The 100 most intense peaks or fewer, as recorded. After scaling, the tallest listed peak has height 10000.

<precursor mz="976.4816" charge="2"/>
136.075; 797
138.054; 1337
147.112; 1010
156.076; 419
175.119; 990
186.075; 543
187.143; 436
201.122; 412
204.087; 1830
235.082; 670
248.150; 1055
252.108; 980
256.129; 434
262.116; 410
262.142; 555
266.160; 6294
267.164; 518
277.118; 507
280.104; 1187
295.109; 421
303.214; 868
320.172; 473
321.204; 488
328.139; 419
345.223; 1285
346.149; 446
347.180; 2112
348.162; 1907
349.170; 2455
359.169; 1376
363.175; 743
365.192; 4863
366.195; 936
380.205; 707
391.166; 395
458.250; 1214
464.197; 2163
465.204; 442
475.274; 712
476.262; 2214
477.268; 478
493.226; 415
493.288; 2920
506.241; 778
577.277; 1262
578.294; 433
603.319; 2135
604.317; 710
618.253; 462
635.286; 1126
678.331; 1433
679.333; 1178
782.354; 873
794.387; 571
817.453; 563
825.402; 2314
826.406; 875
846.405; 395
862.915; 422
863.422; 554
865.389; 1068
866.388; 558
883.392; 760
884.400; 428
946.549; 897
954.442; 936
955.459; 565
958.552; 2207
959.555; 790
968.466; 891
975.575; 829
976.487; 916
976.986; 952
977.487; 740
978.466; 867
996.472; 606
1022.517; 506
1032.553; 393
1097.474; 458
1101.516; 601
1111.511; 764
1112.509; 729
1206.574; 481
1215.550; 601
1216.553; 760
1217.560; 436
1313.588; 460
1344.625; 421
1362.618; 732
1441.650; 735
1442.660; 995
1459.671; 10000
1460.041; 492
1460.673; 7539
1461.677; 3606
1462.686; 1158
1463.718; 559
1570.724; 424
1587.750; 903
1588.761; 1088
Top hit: LNHKPFNFEFTIDSDK
Conf.: 99%
Modifications: none
Chemical formula: C90H130N22O27
Monoisotopic mass: 1950.9476 Da
Intensity explained: 66%
Bond coverage: 14 of 15
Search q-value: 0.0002
Taxon: Drosophila melanogaster
Ion assignments: 147.112 (y1+), 252.108 (internal NH), 262.116 (internal FN), 262.142 (y2+), 266.160 (internal HK), 267.164 (internal HK 13C), 277.118 (internal FE), 347.180 (b3-H2O+), 348.162 (b3-NH3+), 349.170 (y3+), 359.169 (internal PFN), 365.192 (b3+), 366.195 (b3+ 13C), 380.205 (internal NHK), 464.197 (y4+), 465.204 (y4+ 13C), 475.274 (b4-H2O+), 476.262 (b4-NH3+), 477.268 (b4-NH3+ 13C), 493.288 (b4+), 506.241 (internal PFNF), 577.277 (y5+), 635.286 (internal PFNFE), 678.331 (y6+), 679.333 (y6+ 13C), 782.354 (internal PFNFEF), 794.387 (y13++), 825.402 (y7+), 826.406 (y7+ 13C), 862.915 (y14++), 863.422 (y14++ 13C), 954.442 (y8+), 1101.516 (y9+), 1215.550 (y10+), 1216.553 (y10+ 13C), 1217.560 (y10+ 13C2), 1344.625 (y11-H2O+), 1362.618 (y11+), 1441.650 (y12-H2O+), 1442.660 (y12-NH3+), 1459.671 (y12+), 1460.673 (y12+ 13C), 1461.677 (y12+ 13C2), 1462.686 (y12+ 13C3), 1570.724 (y13-NH3+), 1587.750 (y13+), 1588.761 (y13+ 13C)

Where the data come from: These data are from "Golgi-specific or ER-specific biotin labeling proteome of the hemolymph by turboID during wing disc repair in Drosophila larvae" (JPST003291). The sample originates from Drosophila melanogaster. Larval hemolymph was collected; biotinylated proteins were captured on NeutrAvidin beads, trypsin-digested and desalted on SDB tips. Peptides ran on EASY-nLC 1200 with a C18 nano column and Q Exactive in data-dependent mode, with label-free quantification. The protease here was trypsin. Peptides were fragmented with HCD and the spectra were recorded on Q Exactive.